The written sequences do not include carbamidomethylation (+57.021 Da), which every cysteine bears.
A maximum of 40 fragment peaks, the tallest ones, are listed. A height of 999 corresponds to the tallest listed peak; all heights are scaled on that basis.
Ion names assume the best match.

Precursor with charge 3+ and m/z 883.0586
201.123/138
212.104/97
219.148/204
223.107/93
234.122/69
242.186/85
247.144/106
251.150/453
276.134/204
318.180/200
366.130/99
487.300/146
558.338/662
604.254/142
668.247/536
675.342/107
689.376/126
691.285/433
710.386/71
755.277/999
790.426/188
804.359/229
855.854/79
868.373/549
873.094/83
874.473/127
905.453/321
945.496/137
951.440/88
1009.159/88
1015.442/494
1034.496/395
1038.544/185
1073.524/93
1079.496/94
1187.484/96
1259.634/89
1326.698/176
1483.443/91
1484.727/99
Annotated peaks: y5 at 668.247, y6 +S at 755.277, y7 +I at 868.373, y8 +F at 1015.442, b2 +FV at 247.144, b3 +A at 318.180, b12 at 1187.484, y5-64 at 604.254, y6-64 at 691.285, y9-64 at 1079.496, b9-18 at 804.359, a2 at 219.148, int AFG at 276.134, int SYD at 366.130
Leading candidate: FVAFGGDGASYDIGFQFISGCM(+15.99)ER, probable
PTMs: oxidation on M22
Elemental formula: C118H167N29O37S2
Theoretical neutral mass: 2646.1519 Da
Backbone bonds with an ion: 7 of 23
Residues the ladder does not order: F1-V2, F4-D12, I13-Q16, G20-R24

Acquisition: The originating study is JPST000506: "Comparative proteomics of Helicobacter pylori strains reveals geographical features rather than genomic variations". Conditions of this sample: organism: Helicobacter pylori. The digesting enzyme was trypsin.